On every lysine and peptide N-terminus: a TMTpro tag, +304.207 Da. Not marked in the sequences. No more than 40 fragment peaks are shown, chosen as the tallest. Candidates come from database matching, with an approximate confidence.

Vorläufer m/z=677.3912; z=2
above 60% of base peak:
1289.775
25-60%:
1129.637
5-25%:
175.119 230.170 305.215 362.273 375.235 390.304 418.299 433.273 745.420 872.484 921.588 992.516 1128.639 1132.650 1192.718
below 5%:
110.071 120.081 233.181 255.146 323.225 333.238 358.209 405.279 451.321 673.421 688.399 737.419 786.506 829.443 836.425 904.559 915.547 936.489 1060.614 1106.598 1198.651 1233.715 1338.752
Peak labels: 175.119 is y1 | 305.215 is whole tag | 358.209 is y3-NH3 | 375.235 is y3 | 390.304 is a1 | 418.299 is b1 | 673.421 is b4-CH4SO | 688.399 is y6 | 737.419 is b4 | 786.506 is b5-CH4SO | 872.484 is y8-CH4SO | 915.547 is b6-CH4SO | 936.489 is y8
Interpretation: ITM(ox)AIETVR [high]
Calculated mass: 1352.7658 Da
Precursor mass error: +1.5 ppm
Intensity explained: 21%
Bonds covered: 5 of 8
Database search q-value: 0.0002
Taxon: Mus musculus
Precursor neutral mass: 1352.768 Da
Order not shown by the fragments: T2-M3, I5-E6, T7-V8

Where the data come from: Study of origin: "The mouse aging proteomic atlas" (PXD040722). The specimen is from Mus musculus. Enzymatic digestion was performed using trypsin. Instrument | Orbitrap Fusion Lumos.